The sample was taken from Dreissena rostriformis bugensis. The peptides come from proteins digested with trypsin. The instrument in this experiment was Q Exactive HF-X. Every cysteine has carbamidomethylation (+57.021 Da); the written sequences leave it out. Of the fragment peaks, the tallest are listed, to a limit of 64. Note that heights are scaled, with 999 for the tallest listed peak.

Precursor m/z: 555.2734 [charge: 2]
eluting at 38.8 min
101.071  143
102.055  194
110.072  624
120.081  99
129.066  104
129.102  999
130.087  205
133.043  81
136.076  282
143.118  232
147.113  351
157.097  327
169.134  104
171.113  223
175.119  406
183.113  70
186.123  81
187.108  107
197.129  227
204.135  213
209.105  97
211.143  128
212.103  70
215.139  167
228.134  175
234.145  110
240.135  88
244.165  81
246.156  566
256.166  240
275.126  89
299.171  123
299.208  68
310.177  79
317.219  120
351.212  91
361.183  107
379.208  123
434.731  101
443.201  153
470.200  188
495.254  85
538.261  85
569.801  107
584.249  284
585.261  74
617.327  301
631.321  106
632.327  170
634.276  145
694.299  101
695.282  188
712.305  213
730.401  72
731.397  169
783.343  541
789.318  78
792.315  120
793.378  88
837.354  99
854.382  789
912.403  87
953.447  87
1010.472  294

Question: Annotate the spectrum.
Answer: y1+ +K (147.113); y2+ +Y (310.177); y3+ +C (470.200); y4+ +N (584.249); y5+ +Q (712.305); y6+ +A (783.343); y7+ +A (854.382); y8+ +V (953.447); y9+ +G (1010.472); b2+ +VG (157.097); b3+ +V (256.166); y1-NH3+ (130.087); y5-NH3+ (695.282); y7-NH3+ (837.354); a2+ (129.102); VA-CO internal (143.118); VA internal (171.113); GVA internal (228.134); GVAA internal (299.171); imm(Q) (101.071); imm(C(cam)) (133.043); imm(Y) (136.076)

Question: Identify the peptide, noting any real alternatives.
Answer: VGVAAQNCYK - near certain, 99%